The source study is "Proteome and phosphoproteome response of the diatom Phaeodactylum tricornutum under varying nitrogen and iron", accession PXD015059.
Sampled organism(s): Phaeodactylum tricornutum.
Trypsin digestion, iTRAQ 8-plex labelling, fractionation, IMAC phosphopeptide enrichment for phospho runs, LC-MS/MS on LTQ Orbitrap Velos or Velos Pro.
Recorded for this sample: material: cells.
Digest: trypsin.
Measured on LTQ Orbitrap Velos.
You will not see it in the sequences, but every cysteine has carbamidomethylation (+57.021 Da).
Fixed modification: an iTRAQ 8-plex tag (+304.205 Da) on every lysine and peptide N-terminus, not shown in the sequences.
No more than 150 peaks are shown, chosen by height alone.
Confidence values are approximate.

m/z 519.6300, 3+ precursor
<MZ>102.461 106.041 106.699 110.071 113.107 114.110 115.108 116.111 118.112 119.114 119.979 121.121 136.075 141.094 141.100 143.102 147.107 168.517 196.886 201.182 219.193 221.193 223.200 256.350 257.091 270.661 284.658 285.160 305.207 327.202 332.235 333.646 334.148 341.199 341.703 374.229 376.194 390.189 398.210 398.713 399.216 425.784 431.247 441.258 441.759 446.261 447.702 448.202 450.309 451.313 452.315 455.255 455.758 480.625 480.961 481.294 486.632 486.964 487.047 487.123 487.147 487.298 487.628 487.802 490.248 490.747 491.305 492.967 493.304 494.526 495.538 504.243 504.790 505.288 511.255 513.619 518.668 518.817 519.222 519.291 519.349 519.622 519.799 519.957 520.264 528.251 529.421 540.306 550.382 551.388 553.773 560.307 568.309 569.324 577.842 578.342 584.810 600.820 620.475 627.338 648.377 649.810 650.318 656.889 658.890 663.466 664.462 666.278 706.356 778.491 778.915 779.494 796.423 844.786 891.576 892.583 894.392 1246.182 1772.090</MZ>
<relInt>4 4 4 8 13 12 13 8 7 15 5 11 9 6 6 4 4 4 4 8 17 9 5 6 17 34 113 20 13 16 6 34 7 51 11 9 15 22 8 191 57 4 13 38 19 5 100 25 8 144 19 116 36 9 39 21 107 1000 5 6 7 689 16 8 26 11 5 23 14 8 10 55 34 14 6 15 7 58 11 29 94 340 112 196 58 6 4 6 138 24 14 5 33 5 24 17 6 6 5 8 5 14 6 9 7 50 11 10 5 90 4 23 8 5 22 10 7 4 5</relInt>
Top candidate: S[Phospho]GHLDIVK
Assignment confidence: 90%
Chemical formula: C52[13C]14H114N17[15N]2O21P | Monoisotopic mass: 1555.8585 Da | Mass error: +6.2 ppm | Explained intensity: 63% | Cleavages seen: 5 of 7 | Precursor neutral mass: 1555.868 Da | Residues whose order the peaks leave open: S1-H3
Ion assignments: imm H 110.071, reporter ion 113.107, reporter ion 114.110, reporter ion 115.108, reporter ion 116.111, reporter ion 118.112, reporter ion 119.114, reporter ion 121.121, b3-H3PO4(2+) 284.658, b3-H3PO4(2+)+i 285.160, y3(2+) 332.235, b3(2+) 333.646, b3(2+)+i 334.148, b4-H3PO4(2+) 341.199, b4-H3PO4(2+)+i 341.703, b4(2+) 390.189, b5-H3PO4(2+) 398.713, b5-H3PO4(2+)+i 399.216, b2-H3PO4 431.247, b5(2+) 447.702, b5(2+)+i 448.202, y1 451.313, y1+i 452.315, b6-H3PO4(2+) 455.255, b6-H3PO4(2+)+i 455.758, precursor-H3PO4(3+) 486.964, b6(2+) 504.243, b7-H3PO4(2+) 504.790, b7-H3PO4(2+)+i 505.288, precursor-H2O(3+) 513.619, precursor(3+) 519.622, precursor(3+)+i 519.957, y2 550.382, y2+i 551.388, b7(2+) 553.773, b3-H3PO4 568.309, y3 663.466, y4 778.491, y4+i 779.494, b5-H3PO4 796.423, y5 891.576, y5+i 892.583, b5 894.392